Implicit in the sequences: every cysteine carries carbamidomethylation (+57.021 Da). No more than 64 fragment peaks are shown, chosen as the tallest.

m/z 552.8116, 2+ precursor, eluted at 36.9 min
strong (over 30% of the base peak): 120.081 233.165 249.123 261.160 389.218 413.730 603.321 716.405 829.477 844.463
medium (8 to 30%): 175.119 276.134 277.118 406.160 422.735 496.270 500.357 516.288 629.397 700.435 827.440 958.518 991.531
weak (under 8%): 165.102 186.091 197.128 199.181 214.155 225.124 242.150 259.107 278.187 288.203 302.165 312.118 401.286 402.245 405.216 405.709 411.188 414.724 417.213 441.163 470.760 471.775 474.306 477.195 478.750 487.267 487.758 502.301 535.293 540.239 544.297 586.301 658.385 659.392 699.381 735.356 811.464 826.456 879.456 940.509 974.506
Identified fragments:
ion	m/z
y1 +R	175.12
y2 +I	288.20
y3 +N	402.25
y4 +N	516.29
y5 +S	603.32
y5++	302.17
y6 +L	716.41
y7 +Q	844.46
y7++	422.74
y8 +F	991.53
y8++	496.27
b2 +IF	261.16
b3 +Q	389.22
b4 +L	502.30
y6-NH3	699.38
y7-H2O	826.46
y7-NH3	827.44
y7-H2O++	413.73
y8-NH3	974.51
y8-H2O++	487.27
y8-NH3++	487.76
a2	233.17
a4	474.31
prec-NH3++	544.30
QL-CO internal	214.16
QL internal	242.15
FQ internal	276.13
immonium F	120.08
Peptide: IFQLSNNIR (very high)
Modifications: none; Theoretical neutral mass: 1103.6087 Da; Explained intensity: 71%
Likely interfering peptide: FEEAEVIIR [z=2] - b2 277.12, y3 401.29, b3 406.16, b4 477.20, y4 500.36, y5 629.40, y6 700.44, y7 829.48, y8 958.52

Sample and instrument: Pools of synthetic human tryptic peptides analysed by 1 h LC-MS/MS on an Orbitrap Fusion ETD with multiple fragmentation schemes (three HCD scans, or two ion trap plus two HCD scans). Sample conditions: run type: standard. The method of fragmentation was HCD. Material: synthetic peptides.